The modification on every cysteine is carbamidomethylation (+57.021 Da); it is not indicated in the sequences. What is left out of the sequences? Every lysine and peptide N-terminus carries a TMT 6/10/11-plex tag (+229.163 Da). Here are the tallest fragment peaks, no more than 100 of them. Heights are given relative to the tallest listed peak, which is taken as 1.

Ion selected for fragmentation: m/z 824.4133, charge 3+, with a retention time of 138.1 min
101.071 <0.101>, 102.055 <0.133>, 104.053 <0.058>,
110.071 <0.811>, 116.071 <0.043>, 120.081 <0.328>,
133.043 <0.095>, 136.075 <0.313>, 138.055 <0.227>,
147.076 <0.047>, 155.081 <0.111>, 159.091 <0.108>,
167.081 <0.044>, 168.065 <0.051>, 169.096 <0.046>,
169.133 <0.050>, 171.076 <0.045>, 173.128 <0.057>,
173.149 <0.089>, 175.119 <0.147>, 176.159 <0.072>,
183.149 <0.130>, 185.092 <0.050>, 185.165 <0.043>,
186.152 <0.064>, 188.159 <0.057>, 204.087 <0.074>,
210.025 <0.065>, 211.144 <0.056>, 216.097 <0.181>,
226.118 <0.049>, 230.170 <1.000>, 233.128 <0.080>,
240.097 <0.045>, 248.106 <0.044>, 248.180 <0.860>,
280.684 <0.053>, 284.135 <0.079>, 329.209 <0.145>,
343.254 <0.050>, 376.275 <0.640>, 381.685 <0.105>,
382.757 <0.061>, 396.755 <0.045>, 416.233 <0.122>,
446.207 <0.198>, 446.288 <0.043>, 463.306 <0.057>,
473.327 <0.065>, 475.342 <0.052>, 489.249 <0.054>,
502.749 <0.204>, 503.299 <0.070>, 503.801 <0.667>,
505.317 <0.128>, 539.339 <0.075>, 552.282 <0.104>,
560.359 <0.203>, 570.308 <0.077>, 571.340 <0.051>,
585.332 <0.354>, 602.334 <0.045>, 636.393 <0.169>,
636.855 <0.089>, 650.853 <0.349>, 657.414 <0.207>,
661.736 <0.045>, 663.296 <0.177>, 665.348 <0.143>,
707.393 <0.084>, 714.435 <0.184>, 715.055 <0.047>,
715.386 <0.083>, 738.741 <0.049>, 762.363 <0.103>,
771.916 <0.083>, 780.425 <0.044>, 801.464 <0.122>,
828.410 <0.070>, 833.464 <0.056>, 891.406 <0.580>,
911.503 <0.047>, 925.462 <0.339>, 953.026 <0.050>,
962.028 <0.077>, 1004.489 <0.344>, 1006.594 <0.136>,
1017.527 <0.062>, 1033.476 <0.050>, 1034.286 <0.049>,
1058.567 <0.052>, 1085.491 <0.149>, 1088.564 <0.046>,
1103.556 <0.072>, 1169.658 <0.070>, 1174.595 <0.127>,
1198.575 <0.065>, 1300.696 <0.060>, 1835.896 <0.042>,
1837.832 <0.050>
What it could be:
  GCTDVELVAVICPYCEK, probability 99%
Modifications: only the fixed ones; Formula: C101[13C]8H177N23[15N]2O33S3; Theoretical neutral mass: 2470.2312 Da; Explained intensity: 32%; Protein: AN1-type zinc finger protein 1 (Zfand1, Q8BFR6); Taxon: Mus musculus
Explained peaks: tag ion (230.170), y1 (376.275), b6 (891.406), b7 (1004.489), y5 (925.462), immonium Y (136.075), b4 (663.296), y6 (1085.491), y3 (665.348), immonium E (102.055), y2 (505.317), b9 (1174.595), b5 (762.363), immonium C(cam) (133.043), b8 (1103.556), y4 (828.410), y7 (1198.575)

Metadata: Sample: Mus musculus. Primary mouse lung fibroblasts were adapted for two weeks to different temperatures and medium osmolarities to study proteome and phosphoproteome adaptation to changes in water potential. Ten samples (five conditions in duplicate) were TMT-labelled, pooled and fractionated. The proteins underwent trypsin digestion. Instrument: Q Exactive; fragmentation: HCD.